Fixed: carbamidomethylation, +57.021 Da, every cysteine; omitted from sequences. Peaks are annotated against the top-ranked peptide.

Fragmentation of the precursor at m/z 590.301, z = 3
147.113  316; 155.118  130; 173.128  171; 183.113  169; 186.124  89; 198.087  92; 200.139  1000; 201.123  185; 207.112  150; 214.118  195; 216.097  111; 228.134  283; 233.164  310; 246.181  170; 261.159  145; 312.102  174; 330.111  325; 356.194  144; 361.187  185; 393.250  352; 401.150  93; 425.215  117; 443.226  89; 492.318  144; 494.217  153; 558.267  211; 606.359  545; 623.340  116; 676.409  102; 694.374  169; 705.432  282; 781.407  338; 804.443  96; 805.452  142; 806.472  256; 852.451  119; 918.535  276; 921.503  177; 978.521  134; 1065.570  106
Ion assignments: a2 200.14 | y5 606.36 | y3 393.25 | y1 147.11 | b2 228.13 | y6 705.43 | y7 806.47 | int(VN) 214.12 | int(TV) 201.12 | int(NVF) 361.19 | y8 921.50 | int(TV-CO) 173.13 | y2 246.18 | int(TV-H2O) 183.11 | b3 356.19 | y4 492.32 | y9 978.52 | b4-H2O 425.22 | int(QS) 216.10 | y10 1065.57 | int(QS-H2O) 198.09 | int(VN-CO) 186.12 | b4 443.23
Top candidate: NIQSFNSGDTVNVFVK [firm, 99%]
PTMs: none; Monoisotopic mass: 1767.8792 Da; Explained intensity: 64%; Bond coverage: 13 of 15; Protein match: Large ribosomal subunit protein bL19 (rplS, Q6ML99); Location: 19-34; Organism: Bdellovibrio bacteriovorus

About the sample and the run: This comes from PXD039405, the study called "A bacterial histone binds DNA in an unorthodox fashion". Recorded for this sample: organism: Bdellovibrio bacteriovorus; material: cells; extract: whole cell extract; method: Q Exactive, HCD, 120 min gradient. The peptides result from digestion with trypsin. MS2 fragmentation method: HCD.